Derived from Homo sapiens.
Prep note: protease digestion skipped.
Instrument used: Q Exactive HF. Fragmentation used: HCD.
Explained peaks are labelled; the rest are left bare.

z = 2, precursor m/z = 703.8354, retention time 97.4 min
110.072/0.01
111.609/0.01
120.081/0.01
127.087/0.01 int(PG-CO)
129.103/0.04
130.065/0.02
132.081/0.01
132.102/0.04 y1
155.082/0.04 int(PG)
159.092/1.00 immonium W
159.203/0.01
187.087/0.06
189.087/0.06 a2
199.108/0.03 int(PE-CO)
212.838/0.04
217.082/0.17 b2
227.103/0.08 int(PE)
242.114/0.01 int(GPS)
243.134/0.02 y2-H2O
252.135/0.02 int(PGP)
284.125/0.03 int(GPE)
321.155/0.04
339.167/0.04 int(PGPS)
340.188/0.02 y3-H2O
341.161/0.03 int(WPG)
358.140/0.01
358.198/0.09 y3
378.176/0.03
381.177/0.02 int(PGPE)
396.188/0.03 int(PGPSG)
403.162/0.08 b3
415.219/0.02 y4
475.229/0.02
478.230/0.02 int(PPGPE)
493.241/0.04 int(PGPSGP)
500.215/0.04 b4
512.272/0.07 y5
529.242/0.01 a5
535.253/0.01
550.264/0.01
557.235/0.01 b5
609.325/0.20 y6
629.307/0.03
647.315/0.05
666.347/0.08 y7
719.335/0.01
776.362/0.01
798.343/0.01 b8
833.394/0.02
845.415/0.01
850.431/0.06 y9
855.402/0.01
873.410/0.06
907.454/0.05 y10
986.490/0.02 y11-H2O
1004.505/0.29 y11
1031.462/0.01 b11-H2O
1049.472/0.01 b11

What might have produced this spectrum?
SEWPGPSGPPGPEL
Confidence in the match: 99%
Competing matches: nothing close

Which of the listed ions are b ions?
b2, b3, b4, b5, b8 and b11.